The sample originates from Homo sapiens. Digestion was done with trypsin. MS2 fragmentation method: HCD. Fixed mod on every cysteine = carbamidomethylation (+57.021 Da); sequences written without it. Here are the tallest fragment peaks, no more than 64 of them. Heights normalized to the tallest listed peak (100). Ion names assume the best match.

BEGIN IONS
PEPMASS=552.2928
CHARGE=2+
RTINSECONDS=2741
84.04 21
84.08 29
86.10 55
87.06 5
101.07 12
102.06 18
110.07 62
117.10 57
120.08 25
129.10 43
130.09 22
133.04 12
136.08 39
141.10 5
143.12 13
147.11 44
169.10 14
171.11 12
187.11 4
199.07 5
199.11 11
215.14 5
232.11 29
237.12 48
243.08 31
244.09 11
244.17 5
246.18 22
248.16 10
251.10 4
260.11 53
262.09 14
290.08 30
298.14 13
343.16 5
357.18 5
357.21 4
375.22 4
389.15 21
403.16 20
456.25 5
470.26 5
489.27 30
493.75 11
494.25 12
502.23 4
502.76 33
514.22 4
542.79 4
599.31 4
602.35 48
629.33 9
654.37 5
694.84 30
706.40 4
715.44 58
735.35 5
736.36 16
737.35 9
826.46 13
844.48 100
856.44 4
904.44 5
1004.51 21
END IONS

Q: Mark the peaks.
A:
y1 147.11
y2 246.18
y3 375.22
y4 489.27
y5 602.35
y6 715.44
y7 844.48
y8 1004.51
y8²⁺ 502.76
b2 260.11
b3 389.15
b4 502.23
y1-H2O 129.10
y1-NH3 130.09
y3-H2O 357.21
y7-H2O 826.46
y8-H2O²⁺ 493.75
a2 232.11
internal NE 244.09
internal CE-CO 262.09
internal CE 290.08
internal NEV 343.16
internal INE 357.18
internal CEL 403.16
internal INEV 456.25
internal ELIN 470.26
imm. E-H2O 84.04
imm. K-NH3 84.08
imm. L/I 86.10
imm. N 87.06
imm. E 102.06
imm. C(cam) 133.04
y8-H2O²⁺ isotope 494.25

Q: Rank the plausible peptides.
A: VCELINEVK (prob. 99%)

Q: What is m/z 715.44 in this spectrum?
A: The annotation at m/z 715.44 is y6, which stands for the last 6 residues (LINEVK), charge 1+.

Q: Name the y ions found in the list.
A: y1, y2, y3, y4, y5, y6, y7 and y8.

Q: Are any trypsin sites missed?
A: There are none.

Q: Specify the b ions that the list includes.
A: b2, b3 and b4.